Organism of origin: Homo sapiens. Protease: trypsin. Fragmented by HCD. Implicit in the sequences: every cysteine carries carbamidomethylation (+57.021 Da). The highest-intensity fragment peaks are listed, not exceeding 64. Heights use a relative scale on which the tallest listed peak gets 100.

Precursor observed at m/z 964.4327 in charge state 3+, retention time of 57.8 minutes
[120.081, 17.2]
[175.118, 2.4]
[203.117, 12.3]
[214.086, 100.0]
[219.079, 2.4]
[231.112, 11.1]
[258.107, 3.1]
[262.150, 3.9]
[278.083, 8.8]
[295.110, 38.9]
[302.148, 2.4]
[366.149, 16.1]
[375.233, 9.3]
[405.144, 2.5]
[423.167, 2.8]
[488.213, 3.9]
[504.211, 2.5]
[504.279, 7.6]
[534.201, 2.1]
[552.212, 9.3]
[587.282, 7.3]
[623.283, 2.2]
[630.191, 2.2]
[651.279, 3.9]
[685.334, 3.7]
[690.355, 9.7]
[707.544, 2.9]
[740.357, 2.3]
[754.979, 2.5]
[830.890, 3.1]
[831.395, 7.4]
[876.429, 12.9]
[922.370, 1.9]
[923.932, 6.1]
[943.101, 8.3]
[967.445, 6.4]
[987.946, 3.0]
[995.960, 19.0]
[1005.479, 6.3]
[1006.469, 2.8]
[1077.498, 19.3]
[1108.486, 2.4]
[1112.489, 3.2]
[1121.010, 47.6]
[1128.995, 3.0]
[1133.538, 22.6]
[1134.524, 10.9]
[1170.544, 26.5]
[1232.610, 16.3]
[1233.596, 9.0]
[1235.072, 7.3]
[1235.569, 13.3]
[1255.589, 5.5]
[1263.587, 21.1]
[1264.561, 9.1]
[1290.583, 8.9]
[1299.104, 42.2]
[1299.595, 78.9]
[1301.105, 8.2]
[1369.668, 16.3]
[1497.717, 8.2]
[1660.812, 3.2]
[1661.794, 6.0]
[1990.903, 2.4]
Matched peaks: 1299.60 (y21++ M+1), 1121.01 (y17++), 1299.10 (y21++), 295.11 (b2+), 1170.54 (y18++), 1133.54 (y8+), 1263.59 (y20++), 1077.50 (y16++), 995.96 (y15++), 120.08 (imm. F), 1369.67 (y10+), 1232.61 (y9+), 366.15 (b3+), 1235.57 (y19++ M+1), 876.43 (y6+), 231.11 (b2-CH4SO+), 690.36 (y5+), 375.23 (y3+), 552.21 (b5+), 1290.58 (y21-NH3++), 943.10 (p-CH4SO+++), 1497.72 (y11+), 504.28 (y4+), 1235.07 (y19++), 587.28 (b6-CH4SO+), 967.45 (y14++), 1005.48 (y7+), 923.93 (y13++), 262.15 (y2+), 651.28 (b6+), 488.21 (b5-CH4SO+), 685.33 (y10++), 1660.81 (y12+), 1112.49 (y17-NH3++), 258.11 (int QE), 830.89 (y12++), 423.17 (b4+), 405.14 (int M(ox)AGE), 219.08 (int M(ox)A), 175.12 (y1+), 1990.90 (y15+), 302.15 (b3-CH4SO+), 740.36 (y11-H2O++), 623.28 (a6+), 534.20 (b5-H2O+)
Likeliest peptide: FM(ox)AGEVSYGSWYQHVQEWWELSR - 0.99
Modifications: oxidation on M2
Formula: C134H179N33O38S
Theoretical neutral mass: 2890.2809 Da
Matched intensity: 74%